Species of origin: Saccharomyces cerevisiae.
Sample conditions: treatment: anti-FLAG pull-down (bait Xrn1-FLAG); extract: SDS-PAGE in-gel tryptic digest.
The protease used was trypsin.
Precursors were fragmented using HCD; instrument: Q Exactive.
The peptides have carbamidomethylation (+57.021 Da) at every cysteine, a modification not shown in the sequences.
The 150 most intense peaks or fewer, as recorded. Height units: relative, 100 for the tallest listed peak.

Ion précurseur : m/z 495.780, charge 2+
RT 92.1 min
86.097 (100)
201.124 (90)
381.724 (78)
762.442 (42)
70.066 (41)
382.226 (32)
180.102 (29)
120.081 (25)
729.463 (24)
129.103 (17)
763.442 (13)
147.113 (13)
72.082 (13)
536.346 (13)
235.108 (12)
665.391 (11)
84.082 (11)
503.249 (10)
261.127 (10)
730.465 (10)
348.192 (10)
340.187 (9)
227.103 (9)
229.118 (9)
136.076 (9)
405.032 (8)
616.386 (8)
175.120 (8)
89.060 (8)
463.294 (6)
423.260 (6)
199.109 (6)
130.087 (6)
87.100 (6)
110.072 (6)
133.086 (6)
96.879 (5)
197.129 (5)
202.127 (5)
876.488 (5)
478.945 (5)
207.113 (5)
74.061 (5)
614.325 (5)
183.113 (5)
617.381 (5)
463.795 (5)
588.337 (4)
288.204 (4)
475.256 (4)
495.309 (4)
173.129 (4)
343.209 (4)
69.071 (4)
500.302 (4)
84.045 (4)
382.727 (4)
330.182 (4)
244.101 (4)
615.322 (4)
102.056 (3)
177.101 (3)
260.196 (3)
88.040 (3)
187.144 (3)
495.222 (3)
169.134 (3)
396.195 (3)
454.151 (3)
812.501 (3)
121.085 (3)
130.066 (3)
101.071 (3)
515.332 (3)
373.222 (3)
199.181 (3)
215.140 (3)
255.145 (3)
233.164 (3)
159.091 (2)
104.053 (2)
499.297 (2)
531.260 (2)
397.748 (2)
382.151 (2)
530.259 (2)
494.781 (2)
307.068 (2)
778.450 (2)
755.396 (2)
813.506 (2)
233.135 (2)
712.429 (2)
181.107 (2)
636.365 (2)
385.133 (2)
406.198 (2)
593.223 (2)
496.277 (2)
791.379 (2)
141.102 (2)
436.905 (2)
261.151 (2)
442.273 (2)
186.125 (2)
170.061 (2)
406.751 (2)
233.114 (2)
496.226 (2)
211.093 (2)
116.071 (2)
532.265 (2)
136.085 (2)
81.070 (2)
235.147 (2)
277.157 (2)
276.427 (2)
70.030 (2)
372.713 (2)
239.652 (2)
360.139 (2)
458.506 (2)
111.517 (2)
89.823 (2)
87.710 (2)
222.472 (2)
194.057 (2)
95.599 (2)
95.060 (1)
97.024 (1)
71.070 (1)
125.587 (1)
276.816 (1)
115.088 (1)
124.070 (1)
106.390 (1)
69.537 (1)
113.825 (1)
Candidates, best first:
* DLPELYLK (near certain, 99%)
Molecular formula: C47H75N9O14 | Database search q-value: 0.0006 | Protein: U3 small nucleolar RNA-associated protein 6 (UTP6, Q02354) | Measured neutral mass: 989.545 Da
Fragment ions: [(70.066, "immonium P"), (71.070, "immonium P iso1"), (84.045, "immonium E-H2O"), (84.082, "immonium K-NH3"), (86.097, "immonium L/I"), (87.100, "immonium L/I iso1"), (88.040, "a1"), (102.056, "immonium E"), (129.103, "y1-H2O"), (130.087, "y1-NH3"), (136.076, "immonium Y"), (147.113, "y1"), (199.109, "int(PE-CO)"), (201.124, "a2"), (202.127, "a2 iso1"), (227.103, "int(PE)"), (229.118, "b2"), (260.196, "y2"), (277.157, "int(LY)"), (340.187, "int(LPE)"), (381.724, "y6 2+"), (382.226, "y6 2+ iso1"), (382.727, "y6 2+ iso2"), (406.198, "int(ELY)"), (423.260, "y3"), (503.249, "int(PELY)"), (536.346, "y4"), (665.391, "y5"), (762.442, "y6"), (763.442, "y6 iso1")]